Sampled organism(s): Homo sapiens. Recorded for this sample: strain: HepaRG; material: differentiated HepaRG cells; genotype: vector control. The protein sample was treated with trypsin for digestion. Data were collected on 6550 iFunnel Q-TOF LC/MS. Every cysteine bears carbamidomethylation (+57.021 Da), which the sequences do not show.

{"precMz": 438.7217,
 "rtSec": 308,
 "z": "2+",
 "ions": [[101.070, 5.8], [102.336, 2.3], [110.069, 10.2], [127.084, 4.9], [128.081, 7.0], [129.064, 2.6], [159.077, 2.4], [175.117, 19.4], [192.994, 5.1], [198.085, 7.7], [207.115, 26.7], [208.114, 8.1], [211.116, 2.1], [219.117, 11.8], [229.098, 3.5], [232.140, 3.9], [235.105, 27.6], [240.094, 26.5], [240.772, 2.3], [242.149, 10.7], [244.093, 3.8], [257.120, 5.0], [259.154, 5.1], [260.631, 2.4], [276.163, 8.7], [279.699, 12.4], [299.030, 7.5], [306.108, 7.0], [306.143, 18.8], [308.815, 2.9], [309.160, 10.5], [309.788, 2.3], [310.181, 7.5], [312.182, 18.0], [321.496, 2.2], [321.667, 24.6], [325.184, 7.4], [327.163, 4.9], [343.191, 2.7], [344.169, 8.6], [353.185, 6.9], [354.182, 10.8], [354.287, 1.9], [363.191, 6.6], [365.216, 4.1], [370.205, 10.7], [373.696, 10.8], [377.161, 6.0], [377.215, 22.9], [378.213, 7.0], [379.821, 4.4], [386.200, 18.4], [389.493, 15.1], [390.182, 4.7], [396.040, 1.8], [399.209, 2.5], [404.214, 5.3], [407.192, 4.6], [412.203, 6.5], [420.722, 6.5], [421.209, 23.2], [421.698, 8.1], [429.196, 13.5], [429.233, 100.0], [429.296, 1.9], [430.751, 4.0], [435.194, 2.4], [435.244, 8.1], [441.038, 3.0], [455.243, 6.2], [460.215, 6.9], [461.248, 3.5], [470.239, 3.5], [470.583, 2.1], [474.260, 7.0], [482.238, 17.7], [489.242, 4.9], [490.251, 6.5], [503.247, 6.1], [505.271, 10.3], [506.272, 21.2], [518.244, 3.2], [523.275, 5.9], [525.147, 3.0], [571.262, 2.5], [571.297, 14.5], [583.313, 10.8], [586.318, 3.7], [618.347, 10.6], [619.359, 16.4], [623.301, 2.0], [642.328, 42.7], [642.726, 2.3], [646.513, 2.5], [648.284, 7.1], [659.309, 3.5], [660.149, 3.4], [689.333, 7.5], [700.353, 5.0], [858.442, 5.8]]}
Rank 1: SFATASHR [0.99]
Modifications: none | Elemental formula: C37H57N13O12 | Explained intensity: 26% | Bond coverage: 6 of 7 | Taxon: Homo sapiens | Residues the ladder does not order: S1-F2
Fragment assignments: 642.328 y6 | 235.105 b2 | 207.115 a2 | 321.667 y6(2+) | 175.117 y1 | 306.143 b3 | 386.200 y7-H2O(2+) | 312.182 y2 | 571.297 y5 | 110.069 immonium H | 460.215 b5-H2O | 407.192 b4 | 470.239 y4 | 399.209 y3